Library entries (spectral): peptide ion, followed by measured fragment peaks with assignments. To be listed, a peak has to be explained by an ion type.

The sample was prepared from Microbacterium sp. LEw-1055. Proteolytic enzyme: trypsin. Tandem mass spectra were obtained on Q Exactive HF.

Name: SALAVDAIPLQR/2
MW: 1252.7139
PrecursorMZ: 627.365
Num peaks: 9
159.076 28 b2
175.119 85 y1
185.129 23 AL internal
272.160 96 b3
343.199 24 b4
496.288 23 y4-NH3
513.314 80 y4
812.461 100 y7
911.537 21 y8
Conf.: 0.99

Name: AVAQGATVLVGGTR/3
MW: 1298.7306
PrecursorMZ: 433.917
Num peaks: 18
112.087 7 immonium R-NH3
143.118 52 a2
158.092 19 y1-NH3
159.077 6 GT internal
171.113 34 b2
175.119 30 y1
185.164 18 VL-CO internal
200.102 19 AQ internal
213.158 5 VL internal
257.123 6 AQG internal
333.189 12 y3
373.183 8 y4-NH3
390.209 100 y4
427.230 5 b5
489.278 59 y5
581.310 7 b7-H2O
602.360 23 y6
680.373 8 b8-H2O
Conf.: 0.99